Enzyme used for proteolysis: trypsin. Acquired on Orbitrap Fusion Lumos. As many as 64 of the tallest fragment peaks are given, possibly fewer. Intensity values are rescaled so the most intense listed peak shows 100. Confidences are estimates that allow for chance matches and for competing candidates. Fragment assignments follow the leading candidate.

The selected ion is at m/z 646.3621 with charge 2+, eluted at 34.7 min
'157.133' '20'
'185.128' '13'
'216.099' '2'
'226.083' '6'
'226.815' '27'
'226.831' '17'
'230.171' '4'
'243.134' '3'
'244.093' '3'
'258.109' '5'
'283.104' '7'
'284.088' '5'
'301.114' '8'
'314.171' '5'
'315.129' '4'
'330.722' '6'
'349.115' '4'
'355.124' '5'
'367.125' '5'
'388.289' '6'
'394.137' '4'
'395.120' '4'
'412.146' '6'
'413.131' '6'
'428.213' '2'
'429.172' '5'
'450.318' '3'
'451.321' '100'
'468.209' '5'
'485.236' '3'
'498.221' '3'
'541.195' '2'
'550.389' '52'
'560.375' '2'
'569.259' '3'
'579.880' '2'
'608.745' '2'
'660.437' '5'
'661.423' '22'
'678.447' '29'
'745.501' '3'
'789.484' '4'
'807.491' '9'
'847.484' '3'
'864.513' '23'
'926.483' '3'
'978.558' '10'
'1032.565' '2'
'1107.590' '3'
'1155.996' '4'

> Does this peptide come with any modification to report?
Yes: a TMTpro tag on K9.

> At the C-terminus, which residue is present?
K = lysine.

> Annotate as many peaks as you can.
y1 = 451.321; y2 = 550.389; y3 = 678.447; y4 = 807.491; y5 = 864.513; y6 = 978.558; y7 = 1107.590; b2 = 185.128; b3 = 314.171; b4 = 428.213; b5 = 485.236; y3-H2O = 660.437; y3-NH3 = 661.423; y4-H2O = 789.484; y5-NH3 = 847.484; b5-NH3 = 468.209; a2 = 157.133; internal EN-CO = 216.099; internal EN-H2O = 226.083; internal LE = 243.134; internal EN = 244.093; internal EQ = 258.109; internal ENG-H2O = 283.104; internal ENG = 301.114; internal GEQ = 315.129; internal NGEQ = 429.172

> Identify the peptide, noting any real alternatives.
ALENGEQVK[TMTpro]
Confidence: confident, 99%
Next best: none close

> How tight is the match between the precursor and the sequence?
Against the calculated m/z of 646.3625, the error is -0.6 ppm.

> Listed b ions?
b2, b3, b4 and b5.